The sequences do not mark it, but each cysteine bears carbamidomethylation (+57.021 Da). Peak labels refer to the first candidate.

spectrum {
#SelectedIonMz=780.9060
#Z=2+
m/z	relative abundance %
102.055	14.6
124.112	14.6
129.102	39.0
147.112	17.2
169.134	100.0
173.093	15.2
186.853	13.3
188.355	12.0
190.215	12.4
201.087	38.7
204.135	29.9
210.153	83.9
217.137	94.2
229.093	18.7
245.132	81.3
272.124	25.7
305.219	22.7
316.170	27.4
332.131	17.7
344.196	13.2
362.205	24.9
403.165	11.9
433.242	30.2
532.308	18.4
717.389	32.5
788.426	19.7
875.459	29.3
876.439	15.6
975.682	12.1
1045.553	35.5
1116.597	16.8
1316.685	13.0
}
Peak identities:
y1 +K 147.112
y2 +G 204.135
y4 +GT 362.205
y5 +A 433.242
y6 +V 532.308
y8 +GQ 717.389
y9 +A 788.426
y10 +S 875.459
y12 +GL 1045.553
y13 +A 1116.597
y15 +AE 1316.685
b2 +LM 245.132
b3 +A 316.170
y1-H2O 129.102
y4-H2O 344.196
a2 217.137
int. AE-CO 173.093
int. AE 201.087
int. AEA 272.124
int. MAE 332.131
int. MAEA 403.165
imm. E 102.055
Likeliest peptide: LMAEAGLSAGQVAGTGK
Assignment confidence: very strong, 99%
Chemical formula: C65H113N19O23S | Bond coverage: 12 of 16 | Source protein: Dihydrolipoyllysine-residue succinyltransferase component of 2-oxoglutarate dehydrogenase complex (sucB, P52993) | Position in protein: 123-139 | Species: Cupriavidus necator | Measured neutral mass: 1559.797 Da

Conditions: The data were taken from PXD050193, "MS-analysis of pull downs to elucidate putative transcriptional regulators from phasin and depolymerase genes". In terms of species, the sample is from Cupriavidus necator H16. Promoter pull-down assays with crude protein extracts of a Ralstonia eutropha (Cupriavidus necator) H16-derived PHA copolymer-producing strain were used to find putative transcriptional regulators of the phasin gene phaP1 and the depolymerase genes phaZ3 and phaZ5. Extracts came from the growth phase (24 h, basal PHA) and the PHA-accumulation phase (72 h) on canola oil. Sample conditions: strain: Re2058/pCB113 (derived from H16); material: promoter pull-down eluate from crude protein extract; medium: mineral salts medium with canola oil and urea; treatment: promoter DNA pull-down. Digestion was done with trypsin. The peptides were measured on Q Exactive HF. Fragment m/z values are singly charged equivalents where a charge could be assigned, and as recorded otherwise.